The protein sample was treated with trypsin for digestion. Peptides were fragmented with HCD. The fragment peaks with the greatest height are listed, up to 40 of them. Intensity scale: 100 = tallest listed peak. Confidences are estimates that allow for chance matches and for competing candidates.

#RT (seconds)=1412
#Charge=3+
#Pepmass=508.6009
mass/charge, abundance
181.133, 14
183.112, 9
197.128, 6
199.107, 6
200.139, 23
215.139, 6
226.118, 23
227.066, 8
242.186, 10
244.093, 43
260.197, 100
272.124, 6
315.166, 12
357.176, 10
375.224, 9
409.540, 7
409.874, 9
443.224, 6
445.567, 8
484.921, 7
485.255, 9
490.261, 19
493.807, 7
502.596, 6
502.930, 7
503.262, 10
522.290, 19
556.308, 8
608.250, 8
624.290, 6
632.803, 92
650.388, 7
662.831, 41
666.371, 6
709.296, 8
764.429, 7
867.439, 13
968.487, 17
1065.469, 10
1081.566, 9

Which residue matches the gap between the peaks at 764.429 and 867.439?
The difference is 103.010, which corresponds to cysteine (C), residue mass 103.009.

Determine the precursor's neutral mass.
It is 1522.781 Da, since (m/z − 1.00728) × 3 gives that value.

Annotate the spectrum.
260.197 → y2
632.803 → b11++
244.093 → internal DQ
662.831 → y11++
200.139 → b2
522.290 → y4
968.487 → y8
867.439 → y7
315.166 → b3
503.262 → precursor-NH3+++ isotope
357.176 → internal DQL
242.186 → y2-H2O
183.112 → b2-NH3
375.224 → y3
485.255 → y12+++ isotope
1081.566 → y9
556.308 → b5
764.429 → y6
484.921 → y12+++
650.388 → y5
502.930 → precursor-NH3+++
443.224 → b4
197.128 → internal LT-H2O
502.596 → precursor-H2O+++
624.290 → b11-NH3++
215.139 → internal LT

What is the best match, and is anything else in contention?
AKDQLTCNKFDLK [99%]